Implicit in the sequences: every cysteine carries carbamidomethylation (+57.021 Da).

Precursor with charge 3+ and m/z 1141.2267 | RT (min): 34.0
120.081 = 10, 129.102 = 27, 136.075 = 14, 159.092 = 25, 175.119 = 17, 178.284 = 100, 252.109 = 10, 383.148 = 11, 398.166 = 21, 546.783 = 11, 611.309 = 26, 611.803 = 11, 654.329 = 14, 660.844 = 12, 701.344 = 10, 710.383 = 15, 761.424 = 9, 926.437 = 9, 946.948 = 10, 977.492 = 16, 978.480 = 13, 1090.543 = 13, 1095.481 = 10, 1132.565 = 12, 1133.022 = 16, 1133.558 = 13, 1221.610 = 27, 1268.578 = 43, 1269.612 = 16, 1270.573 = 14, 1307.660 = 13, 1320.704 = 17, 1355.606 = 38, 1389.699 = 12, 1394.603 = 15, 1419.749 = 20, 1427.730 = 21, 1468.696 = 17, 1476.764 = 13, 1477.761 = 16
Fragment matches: {"654.329": "y5", "1268.578": "y11", "1355.606": "y12", "1468.696": "y13", "710.383": "b6", "546.783": "b10²⁺", "1221.610": "b11", "611.309": "b11²⁺", "660.844": "b12²⁺", "1419.749": "b13", "1476.764": "b14", "977.492": "b17²⁺", "1269.612": "b23²⁺", "129.102": "y1-H2O", "120.081": "immonium F", "136.075": "immonium Y", "159.092": "immonium W", "1477.761": "b14 M+1"}
First choice: DIPRVEPDVAEVVGYQWLSPSEATECFLSK (highly likely)
Mods: only the fixed ones | Precursor error: +1.0 ppm | Explained intensity: 49% | Backbone bonds with an ion: 11 of 29 | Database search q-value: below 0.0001 | Organism: Mus musculus | Measured neutral mass: 3420.658 Da | Order taken from the database: D1-E6, P7-A10, Y15-W17, P20-A23, T24-E25, C26-K30

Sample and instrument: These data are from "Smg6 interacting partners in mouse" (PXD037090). Organism: Mus musculus. Sample conditions: material: chromatoid body from testis; genotype: Smg6 germ-cell conditional knockout (Ngn3-Cre); extract: DDX4 immunoprecipitation (chromatoid body isolation). Digestion was done with trypsin. Spectra were acquired by HCD fragmentation; the instrument was LTQ Orbitrap Elite.